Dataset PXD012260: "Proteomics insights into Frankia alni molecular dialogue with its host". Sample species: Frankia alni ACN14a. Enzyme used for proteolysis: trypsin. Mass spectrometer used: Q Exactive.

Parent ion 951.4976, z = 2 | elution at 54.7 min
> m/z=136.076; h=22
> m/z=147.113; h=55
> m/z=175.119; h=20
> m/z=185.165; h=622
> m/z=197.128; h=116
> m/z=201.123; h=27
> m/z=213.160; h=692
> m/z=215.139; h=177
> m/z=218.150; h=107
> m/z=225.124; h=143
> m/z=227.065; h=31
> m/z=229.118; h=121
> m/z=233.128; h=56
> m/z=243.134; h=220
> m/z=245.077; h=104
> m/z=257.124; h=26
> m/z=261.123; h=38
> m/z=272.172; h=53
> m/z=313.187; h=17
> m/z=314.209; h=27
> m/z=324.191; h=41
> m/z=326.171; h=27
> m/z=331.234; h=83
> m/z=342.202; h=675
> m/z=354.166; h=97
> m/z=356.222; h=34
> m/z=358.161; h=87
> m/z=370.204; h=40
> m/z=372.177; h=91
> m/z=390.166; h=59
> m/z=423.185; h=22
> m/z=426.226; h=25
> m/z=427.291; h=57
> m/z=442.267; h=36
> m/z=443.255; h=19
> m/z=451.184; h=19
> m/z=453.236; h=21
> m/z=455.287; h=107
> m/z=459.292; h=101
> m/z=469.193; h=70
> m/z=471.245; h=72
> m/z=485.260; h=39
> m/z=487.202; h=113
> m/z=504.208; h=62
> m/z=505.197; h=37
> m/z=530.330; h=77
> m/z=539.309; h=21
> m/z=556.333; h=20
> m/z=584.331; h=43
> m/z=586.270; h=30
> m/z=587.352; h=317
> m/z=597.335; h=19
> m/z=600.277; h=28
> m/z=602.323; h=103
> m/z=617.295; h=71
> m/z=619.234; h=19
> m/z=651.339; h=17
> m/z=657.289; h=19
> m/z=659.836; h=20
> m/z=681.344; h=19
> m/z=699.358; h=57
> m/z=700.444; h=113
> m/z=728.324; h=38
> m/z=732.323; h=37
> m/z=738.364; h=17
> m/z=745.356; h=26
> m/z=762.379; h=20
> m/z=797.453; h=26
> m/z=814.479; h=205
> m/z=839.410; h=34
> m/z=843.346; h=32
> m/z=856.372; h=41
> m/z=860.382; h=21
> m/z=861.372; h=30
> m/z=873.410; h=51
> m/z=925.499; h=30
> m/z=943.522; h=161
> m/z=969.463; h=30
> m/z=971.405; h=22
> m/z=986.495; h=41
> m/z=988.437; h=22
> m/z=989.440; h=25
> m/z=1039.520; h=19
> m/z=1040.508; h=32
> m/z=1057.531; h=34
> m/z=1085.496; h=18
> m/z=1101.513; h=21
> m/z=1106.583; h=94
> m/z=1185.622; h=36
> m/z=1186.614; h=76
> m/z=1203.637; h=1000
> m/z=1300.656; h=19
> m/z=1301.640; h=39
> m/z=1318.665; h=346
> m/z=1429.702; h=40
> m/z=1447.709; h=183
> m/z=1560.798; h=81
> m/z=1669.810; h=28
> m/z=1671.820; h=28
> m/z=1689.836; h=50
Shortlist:
  LVELEDPYENLGAQLAK	99%
Chemical formula: C85H136N20O29 | Calculated monoisotopic mass: 1900.9782 Da | Explained intensity: 84% | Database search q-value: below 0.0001 | Protein: Chaperonin GroEL 1 (groEL1, Q0RRL9) | Residues: 58-74 | Species: Frankia alni | Precursor neutral mass: 1900.981 Da | Residues whose order the peaks leave open: L1-V2, N10-L11
Peak annotations: 147.113 y1+, 218.150 y2+, 331.234 y3+, 459.292 y4+, 530.330 y5+, 587.352 y6+, 814.479 y8+, 943.522 y9+, 1106.583 y10+, 1203.637 y11+, 602.323 y11++, 1318.665 y12+, 659.836 y12++, 1447.709 y13+, 1560.798 y14+, 1689.836 y15+, 213.160 b2+, 342.202 b3+, 455.287 b4+, 584.331 b5+, 699.358 b6+, 201.123 y2-NH3+, 442.267 y4-NH3+, 797.453 y8-NH3+, 1185.622 y11-H2O+, 1186.614 y11-NH3+, 1300.656 y12-H2O+, 1301.640 y12-NH3+, 1429.702 y13-H2O+, 1671.820 y15-H2O+, 324.191 b3-H2O+, 681.344 b6-H2O+, 185.165 a2+, 314.209 a3+, 427.291 a4+, 556.333 a5+, 215.139 EL-CO internal, 225.124 EL-H2O internal, 227.065 ED-H2O internal, 229.118 VE internal, 233.128 PY-CO internal, 243.134 EL internal, 245.077 ED internal, 257.124 GAQ internal, 261.123 PY internal, 313.187 AQL internal, 354.166 ELE-H2O internal, 358.161 LED internal, 372.177 ELE internal, 390.166 PYE internal, 471.245 VELE internal, 487.202 ELED internal, 504.208 PYEN internal, 505.197 EDPY internal, 617.295 PYENL internal, 136.076 Imm-Y